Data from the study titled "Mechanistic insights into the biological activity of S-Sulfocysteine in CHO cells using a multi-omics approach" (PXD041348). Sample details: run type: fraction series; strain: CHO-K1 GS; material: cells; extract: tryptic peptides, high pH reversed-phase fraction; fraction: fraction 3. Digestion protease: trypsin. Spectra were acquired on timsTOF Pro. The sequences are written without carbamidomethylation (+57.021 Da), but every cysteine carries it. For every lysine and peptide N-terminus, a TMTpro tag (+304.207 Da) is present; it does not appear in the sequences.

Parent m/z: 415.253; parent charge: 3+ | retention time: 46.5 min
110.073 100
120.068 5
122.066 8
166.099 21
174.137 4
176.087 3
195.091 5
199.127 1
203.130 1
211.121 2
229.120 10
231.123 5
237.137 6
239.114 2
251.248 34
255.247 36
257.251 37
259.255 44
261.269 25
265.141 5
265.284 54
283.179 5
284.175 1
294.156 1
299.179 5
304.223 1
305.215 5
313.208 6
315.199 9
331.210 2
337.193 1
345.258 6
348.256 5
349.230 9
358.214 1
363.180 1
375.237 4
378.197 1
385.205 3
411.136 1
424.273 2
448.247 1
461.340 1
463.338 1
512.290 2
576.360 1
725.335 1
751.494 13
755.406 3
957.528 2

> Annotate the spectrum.
375.237 → y3 +TVR
512.290 → y4 +H
755.406 → y7 +SGV
576.360 → b3 +AIS
358.214 → y3-NH3
348.256 → a1
461.340 → a2
294.156 → int GVH
110.073 → H immonium
305.215 → tag ion

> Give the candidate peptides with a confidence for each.
1. AISGVHTVR (95%)

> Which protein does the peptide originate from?
protein-synthesizing GTPase (Eif2s3, G3HQ45), residues 60 to 68 (shared; other genes: 3).